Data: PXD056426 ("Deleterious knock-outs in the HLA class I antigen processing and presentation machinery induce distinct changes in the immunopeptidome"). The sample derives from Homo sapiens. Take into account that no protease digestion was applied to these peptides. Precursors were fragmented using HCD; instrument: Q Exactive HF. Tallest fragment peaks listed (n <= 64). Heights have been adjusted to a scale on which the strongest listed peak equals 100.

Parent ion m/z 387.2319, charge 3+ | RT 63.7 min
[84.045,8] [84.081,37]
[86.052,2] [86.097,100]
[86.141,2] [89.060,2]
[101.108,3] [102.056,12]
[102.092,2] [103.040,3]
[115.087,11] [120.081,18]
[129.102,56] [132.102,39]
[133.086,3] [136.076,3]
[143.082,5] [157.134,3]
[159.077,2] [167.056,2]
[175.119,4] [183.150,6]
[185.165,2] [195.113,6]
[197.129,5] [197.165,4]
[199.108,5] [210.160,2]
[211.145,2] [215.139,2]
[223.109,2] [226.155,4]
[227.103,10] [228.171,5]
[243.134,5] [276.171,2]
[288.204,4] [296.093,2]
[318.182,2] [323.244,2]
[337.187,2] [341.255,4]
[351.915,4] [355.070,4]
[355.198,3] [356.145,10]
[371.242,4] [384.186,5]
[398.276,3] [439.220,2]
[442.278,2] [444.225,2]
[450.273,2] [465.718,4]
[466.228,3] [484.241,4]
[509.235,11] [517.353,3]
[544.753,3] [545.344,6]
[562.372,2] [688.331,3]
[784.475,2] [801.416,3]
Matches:
- KVIGFKPEEI (confident, 99%)
Mods: none | Chemical formula: C55H90N12O15 | Monoisotopic mass: 1158.6649 Da | Share of listed intensity explained: 62% | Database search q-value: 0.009 | Precursor neutral mass: 1158.674 Da | Order not shown by the fragments: K1-V2, K6-E8
Marked peaks:
86.097,L/I immonium
132.102,y1
84.081,K-NH3 immonium
120.081,F immonium
102.056,E immonium
227.103,internal-PE
356.145,internal-PEE
84.045,E-H2O immonium
545.344,b5
243.134,y2-H2O
199.108,internal-PE-CO
228.171,b2
484.241,internal-KPEE
341.255,b3
226.155,internal-KP
101.108,a1
398.276,b4
517.353,a5
355.198,internal-KPE
801.416,y7-H2O
276.171,internal-FK
323.244,b3-H2O
211.145,b2-NH3
450.273,b8(2+)
337.187,internal-KPE-H2O
318.182,internal-IGF
210.160,b2-H2O